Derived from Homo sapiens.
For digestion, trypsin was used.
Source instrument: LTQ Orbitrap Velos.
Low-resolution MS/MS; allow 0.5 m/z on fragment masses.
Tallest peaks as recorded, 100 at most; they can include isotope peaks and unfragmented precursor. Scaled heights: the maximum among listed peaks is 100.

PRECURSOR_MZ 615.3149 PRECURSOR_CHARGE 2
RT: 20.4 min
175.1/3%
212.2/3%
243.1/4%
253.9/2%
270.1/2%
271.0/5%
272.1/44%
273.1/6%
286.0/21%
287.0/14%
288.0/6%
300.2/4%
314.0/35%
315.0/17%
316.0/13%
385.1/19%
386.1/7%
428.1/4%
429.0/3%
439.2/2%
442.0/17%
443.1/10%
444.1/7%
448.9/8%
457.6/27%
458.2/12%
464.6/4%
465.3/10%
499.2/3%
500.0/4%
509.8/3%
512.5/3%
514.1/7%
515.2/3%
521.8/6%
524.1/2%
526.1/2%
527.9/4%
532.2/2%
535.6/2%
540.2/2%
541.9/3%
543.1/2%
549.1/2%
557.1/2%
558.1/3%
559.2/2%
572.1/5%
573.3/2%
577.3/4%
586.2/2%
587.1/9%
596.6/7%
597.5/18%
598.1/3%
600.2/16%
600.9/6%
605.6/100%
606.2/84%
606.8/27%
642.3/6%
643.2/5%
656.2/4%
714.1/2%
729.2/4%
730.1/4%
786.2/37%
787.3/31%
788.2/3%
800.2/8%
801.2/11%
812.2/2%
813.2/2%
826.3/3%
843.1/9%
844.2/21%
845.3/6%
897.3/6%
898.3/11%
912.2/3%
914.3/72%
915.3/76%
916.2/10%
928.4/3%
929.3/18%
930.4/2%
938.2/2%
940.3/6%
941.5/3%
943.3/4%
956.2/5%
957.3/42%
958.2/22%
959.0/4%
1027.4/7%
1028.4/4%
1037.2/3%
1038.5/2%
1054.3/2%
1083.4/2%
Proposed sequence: AENETGLSRPR
P(correct): 90%
Other contenders: -
PTMs: none | Formula: C49H84N18O19 | Error: -0.6 ppm | Matched intensity: 26% | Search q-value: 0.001 | Neutral mass: 1228.615 Da | Residues the ladder does not order: A1-N3, T5-S8
Explained peaks: y1 (175.1), y2 (272.1), y3 (428.1), y7 (786.2), y8 (915.3), y8++ (458.2), y8-H2O (897.3), y8-NH3 (898.3), b9-H2O (940.3), parent-H2O++ (606.2), y8 iso1 (916.2), b9-H2O iso1 (941.5)